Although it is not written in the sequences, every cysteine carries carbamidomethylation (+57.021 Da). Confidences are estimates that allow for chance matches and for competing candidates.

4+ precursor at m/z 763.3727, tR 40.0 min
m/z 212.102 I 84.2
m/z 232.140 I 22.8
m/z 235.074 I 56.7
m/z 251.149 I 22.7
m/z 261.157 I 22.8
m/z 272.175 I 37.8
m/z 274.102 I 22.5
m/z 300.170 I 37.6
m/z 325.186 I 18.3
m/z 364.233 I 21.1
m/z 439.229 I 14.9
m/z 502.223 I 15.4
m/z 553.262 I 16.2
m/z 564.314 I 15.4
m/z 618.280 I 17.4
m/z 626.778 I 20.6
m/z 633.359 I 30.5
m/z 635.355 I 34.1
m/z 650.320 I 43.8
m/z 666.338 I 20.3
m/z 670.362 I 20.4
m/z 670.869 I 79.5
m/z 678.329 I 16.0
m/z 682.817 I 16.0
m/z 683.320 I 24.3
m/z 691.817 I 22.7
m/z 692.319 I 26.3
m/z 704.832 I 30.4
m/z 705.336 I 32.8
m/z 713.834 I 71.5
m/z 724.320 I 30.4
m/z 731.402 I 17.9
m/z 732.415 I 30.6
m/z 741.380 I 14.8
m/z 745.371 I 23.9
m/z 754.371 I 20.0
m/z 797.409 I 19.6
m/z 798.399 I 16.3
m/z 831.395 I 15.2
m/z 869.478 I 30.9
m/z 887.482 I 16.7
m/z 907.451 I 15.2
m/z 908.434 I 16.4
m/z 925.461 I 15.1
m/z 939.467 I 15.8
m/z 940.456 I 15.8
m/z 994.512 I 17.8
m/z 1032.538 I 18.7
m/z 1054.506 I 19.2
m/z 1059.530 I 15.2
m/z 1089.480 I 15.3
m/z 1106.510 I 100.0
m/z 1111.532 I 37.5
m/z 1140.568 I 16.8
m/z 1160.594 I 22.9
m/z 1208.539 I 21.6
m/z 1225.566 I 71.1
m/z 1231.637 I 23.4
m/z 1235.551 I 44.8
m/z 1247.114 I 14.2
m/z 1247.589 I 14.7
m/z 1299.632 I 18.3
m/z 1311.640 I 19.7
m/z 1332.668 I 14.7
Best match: SM(ox)PNINVYRPADTNETAGAYHVALTSNK (prob. 0.90)
Formula: C130H204N38O45S
Monoisotopic mass: 3049.4563 Da
Precursor mass error: +1.8 ppm
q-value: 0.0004
From protein: transketolase (PHATRDRAFT_29260, B7G5R3)
Residues whose order the peaks leave open: S1-M2, P3-I5, N6-E15, G18-A19, A23-S26, N27-K28
Labelled peaks:
m/z 212.102 I 84.2 <n/a>
m/z 232.140 I 22.8 <n/a>
m/z 235.074 I 56.7 <b2>
m/z 251.149 I 22.7 <n/a>
m/z 261.157 I 22.8 <y2>
m/z 272.175 I 37.8 <n/a>
m/z 274.102 I 22.5 <n/a>
m/z 300.170 I 37.6 <n/a>
m/z 325.186 I 18.3 <n/a>
m/z 364.233 I 21.1 <n/a>
m/z 439.229 I 14.9 <n/a>
m/z 502.223 I 15.4 <n/a>
m/z 553.262 I 16.2 <n/a>
m/z 564.314 I 15.4 <n/a>
m/z 618.280 I 17.4 <n/a>
m/z 626.778 I 20.6 <n/a>
m/z 633.359 I 30.5 <y6>
m/z 635.355 I 34.1 <n/a>
m/z 650.320 I 43.8 <n/a>
m/z 666.338 I 20.3 <n/a>
m/z 670.362 I 20.4 <n/a>
m/z 670.869 I 79.5 <n/a>
m/z 678.329 I 16.0 <n/a>
m/z 682.817 I 16.0 <n/a>
m/z 683.320 I 24.3 <n/a>
m/z 691.817 I 22.7 <n/a>
m/z 692.319 I 26.3 <n/a>
m/z 704.832 I 30.4 <n/a>
m/z 705.336 I 32.8 <n/a>
m/z 713.834 I 71.5 <n/a>
m/z 724.320 I 30.4 <n/a>
m/z 731.402 I 17.9 <n/a>
m/z 732.415 I 30.6 <y7>
m/z 741.380 I 14.8 <n/a>
m/z 745.371 I 23.9 <n/a>
m/z 754.371 I 20.0 <n/a>
m/z 797.409 I 19.6 <n/a>
m/z 798.399 I 16.3 <n/a>
m/z 831.395 I 15.2 <y23(3+)>
m/z 869.478 I 30.9 <y8>
m/z 887.482 I 16.7 <n/a>
m/z 907.451 I 15.2 <n/a>
m/z 908.434 I 16.4 <n/a>
m/z 925.461 I 15.1 <n/a>
m/z 939.467 I 15.8 <y26(3+)>
m/z 940.456 I 15.8 <n/a>
m/z 994.512 I 17.8 <n/a>
m/z 1032.538 I 18.7 <y9>
m/z 1054.506 I 19.2 <n/a>
m/z 1059.530 I 15.2 <n/a>
m/z 1089.480 I 15.3 <n/a>
m/z 1106.510 I 100.0 <n/a>
m/z 1111.532 I 37.5 <n/a>
m/z 1140.568 I 16.8 <n/a>
m/z 1160.594 I 22.9 <y11>
m/z 1208.539 I 21.6 <n/a>
m/z 1225.566 I 71.1 <n/a>
m/z 1231.637 I 23.4 <y12>
m/z 1235.551 I 44.8 <n/a>
m/z 1247.114 I 14.2 <n/a>
m/z 1247.589 I 14.7 <n/a>
m/z 1299.632 I 18.3 <n/a>
m/z 1311.640 I 19.7 <n/a>
m/z 1332.668 I 14.7 <y13>

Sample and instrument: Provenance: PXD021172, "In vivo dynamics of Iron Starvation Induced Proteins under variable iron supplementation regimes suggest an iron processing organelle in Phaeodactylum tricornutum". This one is from Phaeodactylum tricornutum. The sample: material: cells. For digestion, trypsin was used. Measured on Q Exactive Plus.